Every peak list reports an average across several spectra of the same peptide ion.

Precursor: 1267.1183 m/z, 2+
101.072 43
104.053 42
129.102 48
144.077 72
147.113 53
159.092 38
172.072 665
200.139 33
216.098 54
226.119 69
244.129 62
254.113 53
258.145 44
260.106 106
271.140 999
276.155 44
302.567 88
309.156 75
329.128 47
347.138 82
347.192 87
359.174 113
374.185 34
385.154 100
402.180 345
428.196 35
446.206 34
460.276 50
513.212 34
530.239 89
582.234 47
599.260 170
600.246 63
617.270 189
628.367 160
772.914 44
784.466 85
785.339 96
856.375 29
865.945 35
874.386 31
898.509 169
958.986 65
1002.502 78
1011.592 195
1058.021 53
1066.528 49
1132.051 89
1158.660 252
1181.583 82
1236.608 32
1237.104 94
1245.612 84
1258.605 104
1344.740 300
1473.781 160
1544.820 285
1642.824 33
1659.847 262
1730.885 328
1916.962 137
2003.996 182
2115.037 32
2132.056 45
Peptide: (carb)-QVMQSWADAEWFLNRPALAEK
Match probability: 99%
Modified residues: carbamylation on the N-terminus | Theoretical neutral mass: 2532.2220 Da | Bonds covered: 19 of 20 | Order not shown by the fragments: P16-A17
Peak annotations: 271.140 is b2, 172.072 is b1, 402.180 is b3, 1730.885 is y15, 1344.740 is y11, 1544.820 is y13, 1659.847 is y14, 1158.660 is y10, 1011.592 is y9, 617.270 is b5, 2003.996 is y17, 599.260 is b5-H2O, 898.509 is y8, 1473.781 is y12, 628.367 is y6, 1916.962 is y16, 359.174 is internal VMQ, 260.106 is internal MQ, 1258.605 is parent-NH3^2, 385.154 is b3-NH3, 785.339 is b6-H2O, 530.239 is b4, 1132.051 is y19^2, 347.192 is y3, 784.466 is y7, 347.138 is internal MQS, 1181.583 is y20^2, 1002.502 is y17^2, 144.077 is a1, 958.986 is y16^2, 600.246 is b5-NH3, 216.098 is internal QS, 1058.021 is y18-NH3^2, 147.113 is y1, 254.113 is b2-NH3, 460.276 is y4, 1066.528 is y18^2, 129.102 is y1-H2O, 329.128 is internal MQS-H2O, 2132.056 is y18, 276.155 is y2, 772.914 is y13^2, 258.145 is y2-H2O, 101.072 is imm(Q), 104.053 is imm(M), 159.092 is imm(W), 865.945 is y15^2, 446.206 is internal VMQS, 374.185 is a3, 513.212 is b4-NH3, 1642.824 is y14-NH3, 2115.037 is y18-NH3, 874.386 is b7, 856.375 is b7-H2O

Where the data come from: The sample under study is from Escherichia coli. For these spectra the fragmentation method was HCD.